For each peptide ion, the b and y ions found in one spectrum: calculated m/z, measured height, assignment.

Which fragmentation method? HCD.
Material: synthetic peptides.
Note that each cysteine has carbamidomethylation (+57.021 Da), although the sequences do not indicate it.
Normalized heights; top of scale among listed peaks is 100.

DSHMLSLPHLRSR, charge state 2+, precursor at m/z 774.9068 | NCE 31
<peaks>
717.393 / 100 y12^2
340.125 / 18 b3
765.448 / 14 y6
175.119 / 13 y1
471.166 / 13 b4
584.250 / 10 b5
673.877 / 8 y11^2
262.151 / 5 y2
671.282 / 5 b6
878.532 / 4 y7
965.564 / 4 y8
784.366 / 4 b7
1078.648 / 4 y9
539.828 / 3 y9^2
605.348 / 3 y10^2
531.336 / 2 y4
</peaks>

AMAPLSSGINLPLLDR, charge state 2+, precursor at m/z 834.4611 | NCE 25
<peaks>
697.904 / 100 y13^2
733.422 / 31 y14^2
613.367 / 20 y5
1184.663 / 18 y11
1097.631 / 14 y10
840.494 / 13 y7
1394.800 / 12 y13
1010.599 / 12 y9
203.085 / 7 b2
1055.555 / 5 b11
726.451 / 5 y6
274.122 / 4 b3
953.578 / 4 y8
571.291 / 4 b6
1297.747 / 3 y12
484.259 / 3 b5
290.146 / 3 y2
175.119 / 2 y1
371.175 / 2 b4
828.428 / 2 b9
1465.837 / 2 y14
658.323 / 1 b7
1378.776 / 1 b14
942.471 / 1 b10
403.230 / 1 y3
715.344 / 1 b8
592.835 / 1 y11^2
516.314 / 1 y4
649.377 / 1 y12^2
798.943 / 1 y15^2
</peaks>

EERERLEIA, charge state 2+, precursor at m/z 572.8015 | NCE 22
<peaks>
508.280 / 100 y8^2
471.736 / 21 b7^2
528.278 / 21 b8^2
443.759 / 20 y7^2
601.367 / 7 y5
350.672 / 4 b5^2
730.409 / 3 y6
415.194 / 3 b3
203.139 / 3 y2
</peaks>

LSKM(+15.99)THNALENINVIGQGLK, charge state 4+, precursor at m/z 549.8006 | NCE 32
<peaks>
628.309 / 100 b11^2
502.298 / 88 y5
615.382 / 81 y6
714.451 / 24 y7
571.287 / 24 b10^2
684.851 / 19 b12^2
828.494 / 18 y8
506.766 / 18 b9^2
741.872 / 18 b13^2
317.218 / 15 y3
450.224 / 13 b8^2
147.113 / 10 y1
201.123 / 5 b2
899.440 / 5 b8
445.277 / 5 y4
308.195 / 5 y6^2
260.197 / 3 y2
419.208 / 2 b11^3
1141.567 / 2 b10
791.406 / 2 b14^2
577.301 / 1 b5
1012.524 / 1 b9
414.705 / 1 b7^2
329.218 / 1 b3
527.940 / 1 b14^3
</peaks>

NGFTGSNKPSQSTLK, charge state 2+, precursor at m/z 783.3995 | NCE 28
<peaks>
760.420 / 100 y7
319.140 / 60 b3
624.333 / 54 y12^2
1247.659 / 53 y12
1146.611 / 45 y11
697.867 / 40 y13^2
726.378 / 33 y14^2
147.113 / 29 y1
172.072 / 22 b2
1089.590 / 20 y10
260.197 / 18 y2
573.809 / 17 y11^2
420.188 / 17 b4
888.515 / 16 y8
448.277 / 15 y4
1002.558 / 14 y9
806.379 / 14 b8
1306.602 / 11 b13
1419.686 / 10 b14
361.245 / 9 y3
663.367 / 8 y6
1118.522 / 8 b11
678.284 / 6 b7
564.241 / 6 b6
1205.555 / 6 b12
477.209 / 5 b5
710.347 / 5 b14^2
576.335 / 4 y5
</peaks>

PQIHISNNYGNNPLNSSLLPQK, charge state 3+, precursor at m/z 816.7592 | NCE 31
<peaks>
372.224 / 100 y3
226.119 / 45 b2
772.456 / 27 y7
1096.636 / 25 y10
886.499 / 19 y8
147.113 / 18 y1
904.464 / 18 b8
1124.548 / 14 b10
476.262 / 12 b4
589.346 / 9 b5
676.821 / 9 b12^2
339.203 / 7 b3
485.308 / 7 y4
930.466 / 6 y17^2
1087.553 / 6 b20^2
1067.527 / 6 b9
548.822 / 6 y10^2
452.735 / 5 b8^2
</peaks>

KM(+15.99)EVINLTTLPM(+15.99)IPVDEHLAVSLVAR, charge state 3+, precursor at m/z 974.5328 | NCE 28
<peaks>
881.980 / 100 y16^2
703.394 / 96 y13^2
1405.780 / 96 y13
1159.639 / 56 b10
175.119 / 24 y1
1039.569 / 22 y19^2
1209.659 / 21 y11
844.460 / 21 b7
828.530 / 19 y8
1047.534 / 16 b18^2
547.819 / 15 y10^2
731.376 / 14 b6
545.341 / 14 y5
1046.555 / 13 b9
617.333 / 13 b5
945.507 / 12 b8
1094.632 / 11 y10
605.333 / 10 y11^2
914.483 / 10 b16^2
759.936 / 9 y14^2
965.589 / 9 y9
1096.111 / 8 y20^2
483.298 / 8 y9^2
504.249 / 7 b4
</peaks>

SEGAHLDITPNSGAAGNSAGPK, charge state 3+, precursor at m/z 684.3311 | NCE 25
<peaks>
564.276 / 100 y13^2
924.442 / 67 b9
630.321 / 60 y7
701.358 / 60 y8
675.818 / 44 b14^2
829.416 / 30 y10
823.394 / 19 b8
772.395 / 17 y9
916.448 / 17 y11
640.299 / 16 b13^2
611.789 / 11 b12^2
568.273 / 9 b11^2
614.799 / 9 y14^2
244.166 / 8 y2
595.283 / 7 b6
711.336 / 7 b15^2
462.725 / 6 b9^2
710.310 / 6 b7
301.187 / 5 y3
1127.544 / 5 y13
1030.491 / 5 y12
573.299 / 5 y6
1135.538 / 5 b11
458.728 / 5 y11^2
217.082 / 4 b2
351.182 / 4 y8^2
386.701 / 3 y9^2
147.113 / 3 y1
482.199 / 3 b5
511.251 / 2 b10^2
372.224 / 2 y4
415.212 / 2 y10^2
</peaks>

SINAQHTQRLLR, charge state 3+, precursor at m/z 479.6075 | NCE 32
<peaks>
618.850 / 100 y10^2
561.828 / 21 y9^2
175.119 / 12 y1
526.310 / 10 y8^2
201.123 / 9 b2
462.280 / 7 y7^2
393.751 / 3 y6^2
675.392 / 3 y11^2
315.166 / 2 b3
343.227 / 1 y5^2
386.203 / 1 b4
401.287 / 1 y3
288.203 / 1 y2
</peaks>

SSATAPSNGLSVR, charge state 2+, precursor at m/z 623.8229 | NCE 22
<peaks>
829.453 / 100 y8
418.193 / 24 b5
900.490 / 14 y9
415.230 / 12 y8^2
347.156 / 10 b4
536.791 / 8 y11^2
1001.537 / 7 y10
450.749 / 7 y9^2
175.119 / 4 y1
175.071 / 3 b2
501.272 / 3 y10^2
246.108 / 3 b3
361.219 / 3 y3
732.400 / 2 y7
531.325 / 2 y5
886.427 / 2 b10
602.278 / 2 b7
</peaks>

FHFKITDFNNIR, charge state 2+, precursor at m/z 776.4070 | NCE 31
<peaks>
285.135 / 100 b2
1267.679 / 69 y10
992.516 / 42 y8
1120.611 / 40 y9
879.432 / 39 y7
432.203 / 36 b3
702.873 / 26 y11^2
663.357 / 25 y5
634.343 / 14 y10^2
778.384 / 9 y6
175.119 / 8 y1
673.382 / 5 b5
</peaks>

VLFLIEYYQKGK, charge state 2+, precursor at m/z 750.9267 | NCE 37
<peaks>
213.160 / 100 b2
360.228 / 51 b3
332.229 / 35 y3
915.457 / 27 y7
1028.541 / 25 y8
786.414 / 24 y6
623.351 / 20 y5
204.134 / 16 y2
460.288 / 14 y4
1141.625 / 11 y9
473.312 / 7 b4
1288.694 / 7 y10
147.113 / 5 y1
514.774 / 3 y8^2
571.316 / 2 y9^2
644.850 / 2 y10^2
586.396 / 1 b5
458.232 / 1 y7^2
701.392 / 1 y11^2
393.711 / 1 y6^2
1169.624 / 1 b9
1401.778 / 1 y11
</peaks>

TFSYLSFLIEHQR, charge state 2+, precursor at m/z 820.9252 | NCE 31
<peaks>
1029.548 / 100 y8
1142.632 / 38 y9
942.516 / 38 y7
795.447 / 35 y6
682.363 / 32 y5
1392.727 / 31 y11
249.123 / 30 b2
569.279 / 26 y4
440.236 / 24 y3
336.155 / 21 b3
696.867 / 16 y11^2
1305.695 / 14 y10
175.119 / 10 y1
303.178 / 10 y2
571.819 / 7 y9^2
515.277 / 6 y8^2
653.351 / 6 y10^2
499.219 / 5 b4
612.303 / 4 b5
770.401 / 2 y12^2
471.761 / 1 y7^2
</peaks>